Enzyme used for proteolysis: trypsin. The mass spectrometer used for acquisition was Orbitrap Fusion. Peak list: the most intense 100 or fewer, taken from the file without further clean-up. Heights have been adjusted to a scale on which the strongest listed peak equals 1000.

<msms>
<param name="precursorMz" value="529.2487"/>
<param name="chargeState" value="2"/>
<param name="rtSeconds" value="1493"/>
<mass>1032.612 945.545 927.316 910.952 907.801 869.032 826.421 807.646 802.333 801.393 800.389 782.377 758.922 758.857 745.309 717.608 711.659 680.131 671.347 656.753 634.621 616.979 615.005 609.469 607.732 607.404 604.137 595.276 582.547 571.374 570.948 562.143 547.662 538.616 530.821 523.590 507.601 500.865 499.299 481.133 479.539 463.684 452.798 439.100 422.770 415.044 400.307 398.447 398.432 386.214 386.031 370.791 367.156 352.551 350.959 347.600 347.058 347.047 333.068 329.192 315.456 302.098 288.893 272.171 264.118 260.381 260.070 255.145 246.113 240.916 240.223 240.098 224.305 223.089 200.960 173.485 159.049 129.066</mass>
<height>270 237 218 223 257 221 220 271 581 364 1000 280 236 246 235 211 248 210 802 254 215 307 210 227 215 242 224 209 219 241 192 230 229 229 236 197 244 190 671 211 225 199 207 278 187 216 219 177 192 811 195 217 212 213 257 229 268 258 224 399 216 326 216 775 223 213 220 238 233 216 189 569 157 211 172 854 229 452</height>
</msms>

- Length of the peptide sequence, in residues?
  Peptide length = 10 residues.

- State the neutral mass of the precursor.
  M = (m/z − 1.00728) × 2 = 1056.483 Da.

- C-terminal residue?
  Residue: arginine (R).

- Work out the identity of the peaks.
  y2 +PR: 272.171
y3 +G: 329.192
y4 +G: 386.214
y5 +L: 499.299
y7 +GD: 671.347
y8 +E: 800.389
y2-NH3: 255.145
y8-H2O: 782.377
b2-H2O: 240.098
int(EGD): 302.098
y8 isotope: 801.393

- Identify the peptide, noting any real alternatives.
  EQEGDLGGPR
How sure: 0.99

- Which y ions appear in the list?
  y2, y3, y4, y5, y7 and y8.

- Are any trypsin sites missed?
  None present.